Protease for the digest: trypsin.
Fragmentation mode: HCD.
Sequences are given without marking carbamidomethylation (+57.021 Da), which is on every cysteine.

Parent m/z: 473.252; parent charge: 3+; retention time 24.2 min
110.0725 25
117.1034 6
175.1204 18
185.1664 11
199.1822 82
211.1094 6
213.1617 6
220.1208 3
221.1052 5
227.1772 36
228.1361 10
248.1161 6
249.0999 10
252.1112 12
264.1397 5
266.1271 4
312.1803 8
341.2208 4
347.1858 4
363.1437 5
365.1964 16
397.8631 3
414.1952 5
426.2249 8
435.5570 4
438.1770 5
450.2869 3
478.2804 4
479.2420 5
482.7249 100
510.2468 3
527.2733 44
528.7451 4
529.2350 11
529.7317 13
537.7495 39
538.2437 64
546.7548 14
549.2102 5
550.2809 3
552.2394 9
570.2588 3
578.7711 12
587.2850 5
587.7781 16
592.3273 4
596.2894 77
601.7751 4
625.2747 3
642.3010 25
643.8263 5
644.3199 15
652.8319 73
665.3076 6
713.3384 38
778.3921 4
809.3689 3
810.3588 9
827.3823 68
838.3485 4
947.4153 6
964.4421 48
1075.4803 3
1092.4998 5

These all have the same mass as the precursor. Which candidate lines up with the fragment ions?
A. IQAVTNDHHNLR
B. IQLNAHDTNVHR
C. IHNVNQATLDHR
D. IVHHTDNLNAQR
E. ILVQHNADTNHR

E; ILVQHNADTNHR. How many b and y ions does each candidate match? 2 for A, 3 for B, 5 for C, 3 for D and 16 for E.

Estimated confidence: 99%
Interpreted peaks: 110.0725 -> Imm-H; 175.1204 -> y1; 185.1664 -> int LV-CO; 199.1822 -> a2; 213.1617 -> int LV; 227.1772 -> b2; 228.1361 -> int VQ; 252.1112 -> int HN; 264.1397 -> y4++; 266.1271 -> int QH; 312.1803 -> y2; 341.2208 -> int LVQ; 365.1964 -> int VQH; 397.8631 -> y10+++; 414.1952 -> y7++; 426.2249 -> y3; 435.5570 -> y11+++; 438.1770 -> int HNAD; 478.2804 -> int LVQH; 479.2420 -> int VQHN; 482.7249 -> y8++; 510.2468 -> y4-NH3; 527.2733 -> y4; 537.7495 -> y9-H2O++; 538.2437 -> y9-NH3++; 546.7548 -> y9++; 587.2850 -> y10-H2O++; 587.7781 -> y10-NH3++; 596.2894 -> y10++; 625.2747 -> y5-NH3; 642.3010 -> y5; 643.8263 -> y11-H2O++; 644.3199 -> y11-NH3++; 652.8319 -> y11++; 713.3384 -> y6; 809.3689 -> y7-H2O; 810.3588 -> y7-NH3; 827.3823 -> y7; 947.4153 -> y8-NH3; 964.4421 -> y8; 1075.4803 -> y9-NH3; 1092.4998 -> y9